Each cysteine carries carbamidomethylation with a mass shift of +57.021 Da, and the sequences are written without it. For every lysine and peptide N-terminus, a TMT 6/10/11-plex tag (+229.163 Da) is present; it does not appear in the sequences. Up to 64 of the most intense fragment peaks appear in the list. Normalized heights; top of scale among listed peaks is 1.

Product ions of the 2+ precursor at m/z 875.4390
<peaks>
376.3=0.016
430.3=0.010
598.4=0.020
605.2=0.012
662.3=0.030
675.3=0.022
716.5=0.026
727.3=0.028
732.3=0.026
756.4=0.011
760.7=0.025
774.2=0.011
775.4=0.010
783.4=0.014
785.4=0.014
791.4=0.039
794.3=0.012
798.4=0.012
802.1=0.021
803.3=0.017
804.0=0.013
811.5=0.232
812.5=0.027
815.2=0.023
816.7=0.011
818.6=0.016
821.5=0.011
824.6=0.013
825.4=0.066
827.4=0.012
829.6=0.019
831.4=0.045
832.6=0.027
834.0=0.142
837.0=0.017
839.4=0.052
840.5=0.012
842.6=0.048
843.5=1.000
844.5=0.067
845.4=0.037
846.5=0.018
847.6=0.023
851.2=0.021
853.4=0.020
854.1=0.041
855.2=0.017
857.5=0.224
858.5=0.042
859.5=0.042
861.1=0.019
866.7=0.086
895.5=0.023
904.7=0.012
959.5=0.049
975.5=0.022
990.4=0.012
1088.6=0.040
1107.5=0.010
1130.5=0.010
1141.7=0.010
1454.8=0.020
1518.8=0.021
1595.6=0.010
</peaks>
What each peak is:
- y(6), 662.3
- y(9) +LAL, 959.5
- b(5), 791.4
- b(7) +LA, 975.5
- b(8) +L, 1088.6
- b(12), 1518.8
- precursor-H2O++, 866.7
Ranked matches:
1. EVM[Oxidation]ADLALPM[Oxidation]ADGR (0.90)
Calculated mass: 1748.8640 Da | Precursor mass error: -0.3 ppm | Bond coverage: 4 of 13 | Source protein: Prostacyclin synthase (Ptgis, O35074) | Organism: Mus musculus | Neutral mass: 1748.863 Da | Order not shown by the fragments: E1-D5, L6-A7, P9-D12, G13-R14

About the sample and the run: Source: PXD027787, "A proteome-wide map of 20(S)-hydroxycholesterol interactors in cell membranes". Taxonomy: Mus musculus. Protein cleavage by trypsin. MS/MS fragmentation: CID. Fragment tolerance: 0.5 m/z.